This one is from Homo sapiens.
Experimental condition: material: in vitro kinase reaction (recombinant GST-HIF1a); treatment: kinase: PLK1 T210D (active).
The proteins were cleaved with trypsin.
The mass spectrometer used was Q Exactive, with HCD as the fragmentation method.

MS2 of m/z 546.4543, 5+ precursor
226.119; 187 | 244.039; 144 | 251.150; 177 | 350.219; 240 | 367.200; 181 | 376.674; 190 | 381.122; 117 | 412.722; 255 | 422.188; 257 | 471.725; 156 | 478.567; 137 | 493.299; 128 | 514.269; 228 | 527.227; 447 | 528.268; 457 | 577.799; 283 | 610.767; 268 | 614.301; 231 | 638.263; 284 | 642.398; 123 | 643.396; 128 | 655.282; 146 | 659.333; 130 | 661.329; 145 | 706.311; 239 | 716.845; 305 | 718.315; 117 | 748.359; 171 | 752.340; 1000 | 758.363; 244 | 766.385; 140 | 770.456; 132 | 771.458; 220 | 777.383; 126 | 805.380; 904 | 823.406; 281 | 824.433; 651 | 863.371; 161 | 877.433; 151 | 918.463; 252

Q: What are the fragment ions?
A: 226.119 int QP | 251.150 int LH | 350.219 b3 | 367.200 y3 | 376.674 y6^2 | 381.122 int C[+57.0215]GY | 527.227 y4 | 528.268 b9^2 | 577.799 b10^2 | 638.263 y5-NH3 | 655.282 y5 | 659.333 b11^2 | 716.845 b12^2 | 752.340 y6 | 758.363 b13-H2O^2 | 777.383 a7 | 805.380 b7 | 863.371 y7-NH3 | 918.463 b8

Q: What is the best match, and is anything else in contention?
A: VLHC[+57.0215]TGHIHVYDTNSNQPQC[+57.0215]GYK
Chance of being right: 99%

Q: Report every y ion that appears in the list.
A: y3, y4, y5 and y6.

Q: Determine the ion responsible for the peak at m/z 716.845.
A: That peak, m/z 716.845, is b12^2: the first 12 residues (VLHCTGHIHVYD), charge 2+.